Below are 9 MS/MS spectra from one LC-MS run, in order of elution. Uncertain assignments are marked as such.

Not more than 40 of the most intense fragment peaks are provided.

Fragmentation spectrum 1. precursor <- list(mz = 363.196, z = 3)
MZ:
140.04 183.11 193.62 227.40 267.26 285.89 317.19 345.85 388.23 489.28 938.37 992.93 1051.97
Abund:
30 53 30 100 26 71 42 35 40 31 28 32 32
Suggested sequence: EVVEAATAAAR
Posterior probability: 0.90
Measured neutral mass: 1086.566 Da
Fragment ions: 317.19 -> y3 | 388.23 -> y4 | 489.28 -> y5

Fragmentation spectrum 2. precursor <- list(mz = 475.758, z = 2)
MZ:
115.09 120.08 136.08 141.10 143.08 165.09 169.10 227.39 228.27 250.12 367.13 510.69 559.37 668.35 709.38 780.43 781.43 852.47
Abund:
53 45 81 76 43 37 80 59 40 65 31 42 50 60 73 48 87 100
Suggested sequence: AAVTAFWGK
Posterior probability: 0.50
Measured neutral mass: 949.501 Da
Fragment ions: 709.38 -> y6 | 115.09 -> a2 | 120.08 -> immonium F | 143.08 -> b2

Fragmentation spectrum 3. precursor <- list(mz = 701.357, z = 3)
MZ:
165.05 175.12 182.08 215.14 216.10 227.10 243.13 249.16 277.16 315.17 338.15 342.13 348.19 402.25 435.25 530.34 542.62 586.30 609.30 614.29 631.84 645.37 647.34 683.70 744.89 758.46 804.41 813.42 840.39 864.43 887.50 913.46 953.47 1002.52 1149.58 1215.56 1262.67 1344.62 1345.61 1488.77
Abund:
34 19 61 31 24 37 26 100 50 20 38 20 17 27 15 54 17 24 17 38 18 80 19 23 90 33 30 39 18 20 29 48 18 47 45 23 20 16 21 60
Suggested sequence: YLAEHPEIFDEIDKQVR
Posterior probability: 0.99
Measured neutral mass: 2101.049 Da
Fragment ions: 249.16 -> a2 | 744.89 -> y12²⁺ | 645.37 -> y5 | 1488.77 -> y12 | 530.34 -> y4 | 277.16 -> b2 | 913.46 -> y15²⁺ | 1002.52 -> y8 | 1149.58 -> y9 | 813.42 -> y13²⁺ | 614.29 -> b5 | 338.15 -> internal AEH | 227.10 -> internal PE | 758.46 -> y6 | 215.14 -> internal EI-CO | 804.41 -> y13-H2O²⁺ | 887.50 -> y7 | 402.25 -> y3 | 243.13 -> internal EI | 586.30 -> a5 | 1215.56 -> b10 | 1345.61 -> b11 M+1 | 1262.67 -> y10 | 175.12 -> y1 | 840.39 -> b7 | 953.47 -> b8 | 631.84 -> y10²⁺ | 609.30 -> y15³⁺ | 348.19 -> b3 | 1344.62 -> b11 | 435.25 -> y7-H2O²⁺

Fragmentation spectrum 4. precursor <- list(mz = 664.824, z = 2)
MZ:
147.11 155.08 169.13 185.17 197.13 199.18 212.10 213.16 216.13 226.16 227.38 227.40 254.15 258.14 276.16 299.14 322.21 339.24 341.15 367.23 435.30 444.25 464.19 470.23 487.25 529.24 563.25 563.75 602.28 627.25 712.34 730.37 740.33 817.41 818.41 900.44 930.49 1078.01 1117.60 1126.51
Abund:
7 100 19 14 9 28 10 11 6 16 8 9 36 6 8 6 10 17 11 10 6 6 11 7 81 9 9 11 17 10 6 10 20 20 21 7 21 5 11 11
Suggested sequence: no confident match
Measured neutral mass: 1327.633 Da

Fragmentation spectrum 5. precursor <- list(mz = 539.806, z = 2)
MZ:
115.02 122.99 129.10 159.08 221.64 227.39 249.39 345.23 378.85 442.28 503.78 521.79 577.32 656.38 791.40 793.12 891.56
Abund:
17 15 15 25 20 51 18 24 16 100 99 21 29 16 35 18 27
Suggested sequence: KPYPFTGLR
Posterior probability: 0.40
Measured neutral mass: 1077.597 Da
Fragment ions: 791.40 -> b7 | 345.23 -> y3

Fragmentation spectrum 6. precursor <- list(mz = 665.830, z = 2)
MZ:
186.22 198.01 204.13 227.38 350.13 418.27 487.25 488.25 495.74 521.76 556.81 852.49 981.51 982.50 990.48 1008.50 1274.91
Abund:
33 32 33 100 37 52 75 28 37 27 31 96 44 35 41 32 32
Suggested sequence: DSFEGYTLTIGK
Posterior probability: 0.90
Measured neutral mass: 1329.645 Da
Fragment ions: 852.49 -> y8 | 418.27 -> y4 | 981.51 -> y9 | 350.13 -> b3 | 204.13 -> y2

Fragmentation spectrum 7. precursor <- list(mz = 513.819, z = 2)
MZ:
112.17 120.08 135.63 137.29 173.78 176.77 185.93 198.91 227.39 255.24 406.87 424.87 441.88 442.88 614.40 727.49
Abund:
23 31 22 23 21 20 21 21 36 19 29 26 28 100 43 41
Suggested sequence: ADILVVAIGR
Posterior probability: 0.60
Measured neutral mass: 1025.623 Da
Fragment ions: 614.40 -> y6 | 727.49 -> y7

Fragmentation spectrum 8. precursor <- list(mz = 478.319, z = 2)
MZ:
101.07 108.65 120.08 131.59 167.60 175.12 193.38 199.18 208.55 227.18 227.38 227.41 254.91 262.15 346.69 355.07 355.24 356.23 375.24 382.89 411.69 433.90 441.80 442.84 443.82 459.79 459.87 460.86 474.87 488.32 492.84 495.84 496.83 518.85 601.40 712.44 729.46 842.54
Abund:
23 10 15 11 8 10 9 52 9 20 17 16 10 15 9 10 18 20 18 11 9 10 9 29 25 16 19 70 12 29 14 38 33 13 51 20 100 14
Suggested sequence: LLQILLSR
Posterior probability: 0.90
Close rivals: IIQIIISR [0.10]
Measured neutral mass: 954.623 Da
Fragment ions for the first candidate: 729.46 -> y6 | 199.18 -> a2 | 601.40 -> y5 | 488.32 -> y4 | 101.07 -> immonium Q | 227.18 -> b2 | 356.23 -> y6-H2O²⁺ | 712.44 -> y6-NH3 | 355.24 -> b3 | 375.24 -> y3 | 262.15 -> y2 | 842.54 -> y7 | 175.12 -> y1

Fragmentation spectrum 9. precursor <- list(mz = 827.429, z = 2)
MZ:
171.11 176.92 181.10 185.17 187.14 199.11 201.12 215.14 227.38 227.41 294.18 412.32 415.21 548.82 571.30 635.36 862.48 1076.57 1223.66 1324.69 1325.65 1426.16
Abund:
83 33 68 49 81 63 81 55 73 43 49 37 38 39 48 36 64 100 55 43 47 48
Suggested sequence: EVTTFDVQVAEFIR
Posterior probability: 0.90
Measured neutral mass: 1652.843 Da
Fragment ions: 1076.57 -> y9 | 201.12 -> a2 | 862.48 -> y7 | 1223.66 -> y10 | 1324.69 -> y11 | 635.36 -> y5

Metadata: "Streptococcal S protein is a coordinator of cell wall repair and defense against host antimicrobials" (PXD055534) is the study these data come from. The sample analysed here came from Streptococcus pneumoniae D39. The study examines how the conserved streptococcal S protein (Ess) coordinates cell wall repair and modification in Streptococcus pneumoniae. Proteins interacting with the S protein were identified by GFP-Trap pull-down of a GFP-Ess fusion strain compared with a strain expressing GFP alone as a negative control, followed by LC-MS/MS. Cells grown in C+Y to OD600 0.2, detergent lysis and sonication, GFP-Trap pull-down; on-bead miST digestion (deoxycholate, chloroacetamide, Trypsin/LysC), SCX desalting; LC-MS/MS on Orbitrap Exploris 480. Recorded for this sample: strain: D39; material: cell lysate; medium: C+Y medium; time: exponential phase (OD600 0.2); extract: GFP-Trap pull-down. Protein digestion was performed with trypsin. Recorded on Orbitrap Exploris 480.